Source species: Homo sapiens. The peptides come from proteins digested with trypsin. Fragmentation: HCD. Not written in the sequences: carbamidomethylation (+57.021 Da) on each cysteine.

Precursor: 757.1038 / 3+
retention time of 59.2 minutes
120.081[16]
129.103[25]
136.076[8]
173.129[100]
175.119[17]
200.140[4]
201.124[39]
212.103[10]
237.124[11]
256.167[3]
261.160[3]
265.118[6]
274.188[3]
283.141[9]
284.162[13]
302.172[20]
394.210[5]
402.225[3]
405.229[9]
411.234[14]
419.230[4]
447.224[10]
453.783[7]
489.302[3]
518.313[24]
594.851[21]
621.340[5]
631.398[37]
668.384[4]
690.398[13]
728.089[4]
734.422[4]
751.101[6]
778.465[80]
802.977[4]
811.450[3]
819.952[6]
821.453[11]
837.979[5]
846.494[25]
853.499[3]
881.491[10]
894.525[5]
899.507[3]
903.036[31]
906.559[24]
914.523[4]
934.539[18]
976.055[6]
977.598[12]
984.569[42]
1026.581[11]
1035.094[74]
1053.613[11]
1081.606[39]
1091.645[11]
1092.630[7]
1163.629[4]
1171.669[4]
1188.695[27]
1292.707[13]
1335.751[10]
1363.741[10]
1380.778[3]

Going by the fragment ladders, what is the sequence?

Precursor record: m/z 757.1038 | charge 3+ | neutral mass 2268.290 Da.

We read the y series from the C-terminus, starting from water plus a proton (19.018):
y1 175.119: +156.101 = R
y2 274.188: +99.069 = V
y3 405.229: +131.041 = M
y4 518.313: +113.084 = L/I
y5 631.398: +113.085 = L/I
y6 778.465: +147.067 = F
y7 906.559: +128.094 = K
y8 977.598: +71.039 = A
y9 1091.645: +114.047 = N
y10 1188.695: +97.050 = P
How far from the last y ion to MH+? 1080.60 = an unassigned stretch

Take a proton (1.007) as the start and read the b series from the N-terminus:
b2 201.124: +200.117 = a gap, perhaps L/I + S, or T + V
b3 302.172: +101.048 = T
b 821.453: +519.281 = an unassigned stretch
b 934.539: +113.086 = L/I
b 1081.606: +147.067 = F
b 1292.707: +211.101 = a gap, perhaps N + P
b 1363.741: +71.034 = A

Putting the steps together: {200.117}T{519.281}LFPNAKFLLMVR. This is not a full sequence. L is written for L/I.

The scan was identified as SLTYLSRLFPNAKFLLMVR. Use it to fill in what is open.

SL weighs 200.116, for the gap of 200.117.
YLSR weighs 519.281, for the gap of 519.281.
Whole peptide: calculated 2268.282 Da, measured 2268.290.

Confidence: 0.99
Peak annotations:
120.081: imm F
136.076: imm Y
173.129: a2
175.119: y1
200.140: int. AK
201.124: b2
212.103: int. PN
237.124: int. TY-CO
261.160: int. LF
265.118: int. TY
274.188: y2
283.141: int. PNA
284.162: b3-H2O
302.172: b3
402.225: b7-H2O^2
405.229: y3
411.234: b7^2
447.224: b4-H2O
453.783: y7^2
489.302: y8^2
518.313: y4
594.851: y10^2
631.398: y5
668.384: y11^2
690.398: y17^3
728.089: y18^3
751.101: precursor-H2O^3
778.465: y6
802.977: y13^2
819.952: b14^2
821.453: b7
837.979: y14-NH3^2
846.494: y14^2
894.525: y15-NH3^2
903.036: y15^2
906.559: y7
934.539: b8
976.055: y16-NH3^2
977.598: y8
984.569: y16^2
1026.581: y17-NH3^2
1035.094: y17^2
1053.613: a9
1081.606: b9
1091.645: y9
1171.669: y10-NH3
1188.695: y10
1292.707: b11
1335.751: a12
1363.741: b12